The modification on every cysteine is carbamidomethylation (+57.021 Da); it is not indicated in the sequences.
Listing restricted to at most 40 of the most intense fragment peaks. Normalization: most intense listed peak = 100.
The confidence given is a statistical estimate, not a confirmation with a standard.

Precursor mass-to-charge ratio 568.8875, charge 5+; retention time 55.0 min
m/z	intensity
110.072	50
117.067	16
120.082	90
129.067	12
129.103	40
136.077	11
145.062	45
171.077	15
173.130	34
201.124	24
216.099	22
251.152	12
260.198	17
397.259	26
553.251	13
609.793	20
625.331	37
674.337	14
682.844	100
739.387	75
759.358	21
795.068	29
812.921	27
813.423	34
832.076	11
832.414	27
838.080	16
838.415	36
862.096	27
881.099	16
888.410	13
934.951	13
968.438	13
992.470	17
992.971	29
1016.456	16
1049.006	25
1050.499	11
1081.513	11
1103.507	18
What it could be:
- ISGAEGTKLDDEFLDM(+15.99)ERKIDVTNK - fairly high, 90%
PTMs: oxidation on M16; Formula: C120H198N32O45S; Calculated monoisotopic mass: 2839.3910 Da; Protein match: Endophilin-A3 (SH3GL3, Q99963); Taxon: Homo sapiens
Fragment matches:
int SG-CO	117.067
F immonium	120.082
int GA	129.067
y1-H2O	129.103
int SG	145.062
a2	173.130
b2	201.124
int TN	216.099
y10++	625.331
y11-NH3++	674.337
y11++	682.844
y12++	739.387
y20+++	795.068
y13++	812.921
y13++ M+1	813.423
y21+++	838.080
y21+++ M+1	838.415
y15++	934.951
y16++	992.470
y16++ M+1	992.971
y17++	1049.006

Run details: The biological material was derived from Homo sapiens. The protease used was trypsin. The fragmentation method was HCD.